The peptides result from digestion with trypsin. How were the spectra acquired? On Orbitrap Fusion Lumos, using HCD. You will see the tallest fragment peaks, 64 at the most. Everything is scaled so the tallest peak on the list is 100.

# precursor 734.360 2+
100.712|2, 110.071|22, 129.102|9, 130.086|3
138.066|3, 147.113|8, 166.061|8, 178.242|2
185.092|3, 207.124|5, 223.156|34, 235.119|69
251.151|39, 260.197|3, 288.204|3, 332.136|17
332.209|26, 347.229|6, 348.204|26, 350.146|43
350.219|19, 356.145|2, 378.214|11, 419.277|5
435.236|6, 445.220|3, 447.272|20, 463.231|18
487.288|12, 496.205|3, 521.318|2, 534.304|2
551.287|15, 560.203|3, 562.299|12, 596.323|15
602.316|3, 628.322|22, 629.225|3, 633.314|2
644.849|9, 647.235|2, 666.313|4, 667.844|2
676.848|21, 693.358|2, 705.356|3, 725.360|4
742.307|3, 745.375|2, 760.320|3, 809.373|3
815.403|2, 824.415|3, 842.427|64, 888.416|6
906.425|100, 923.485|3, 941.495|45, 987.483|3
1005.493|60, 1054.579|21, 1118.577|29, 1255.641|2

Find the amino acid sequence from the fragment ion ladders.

The precursor m/z of 734.360 at charge 2+ translates to a neutral mass of 1466.705 Da.

Start at 19.018 (water plus a proton) and follow the y series from the C-terminus:
y1 147.113: +128.095 = K
y2 260.197: +113.084 = L/I
y3 347.229: +87.032 = S
y5 551.287: +204.058 = maybe G + M(+15.99); order not shown
y6 666.313: +115.026 = D
y7 809.373: +143.060 = E(+14.02)
y8 906.425: +97.052 = P
y9 1005.493: +99.068 = V
y10 1118.577: +113.084 = L/I
y11 1255.641: +137.064 = H
The last y ion falls 212.07 short of MH+, which corresponds to maybe D + P; order not shown

In the b series, reading runs from the N-terminus and begins at a proton (1.007):
b 350.146: +349.139 = maybe W + Y; order not shown
b 463.231: +113.085 = L/I
b 562.299: +99.068 = V

The steps fix [gap 212.07]HLVPE[Methyl]D[gap 204.058]SLK, where a mass stands for residues that they leave open. I and L are not distinguished.

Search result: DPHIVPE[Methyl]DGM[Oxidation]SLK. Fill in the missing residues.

DP weighs 212.080, for the gap of 212.07.
GM[Oxidation] weighs 204.057, for the gap of 204.058.
Total: 1466.708 Da calculated, 1466.705 Da from the precursor.

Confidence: 0.90
Peaks accounted for: 147.113 [y1 +K]; 260.197 [y2 +L]; 347.229 [y3 +S]; 551.287 [y5 +GM[Oxidation]]; 666.313 [y6 +D]; 809.373 [y7 +E[Methyl]]; 906.425 [y8 +P]; 1005.493 [y9 +V]; 1118.577 [y10 +I]; 1255.641 [y11 +H]; 628.322 [y11++]; 676.848 [y12++ +P]; 350.146 [b3 +DPH]; 463.231 [b4 +I]; 562.299 [b5 +V]; 129.102 [y1-H2O]; 130.086 [y1-NH3]; 487.288 [y5-CH4SO]; 602.316 [y6-CH4SO]; 745.375 [y7-CH4SO]; 842.427 [y8-CH4SO]; 888.416 [y8-H2O]; 941.495 [y9-CH4SO]; 987.483 [y9-H2O]; 1054.579 [y10-CH4SO]; 596.323 [y11-CH4SO++]; 644.849 [y12-CH4SO++]; 667.844 [y12-H2O++]; 332.136 [b3-H2O]; 445.220 [b4-H2O]; 185.092 [a2]; 435.236 [a4]; 534.304 [a5]; 725.360 [parent-H2O++]; 207.124 [int PH-CO]; 223.156 [int HI-CO]; 235.119 [int PH]; 251.151 [int HI]; 348.204 [int PHI]; 350.219 [int HIV]; 356.145 [int PE[Methyl]D]; 447.272 [int PHIV]; 560.203 [int PE[Methyl]DGM[Oxidation]]; 647.235 [int PE[Methyl]DGM[Oxidation]S]; 110.071 [imm. H]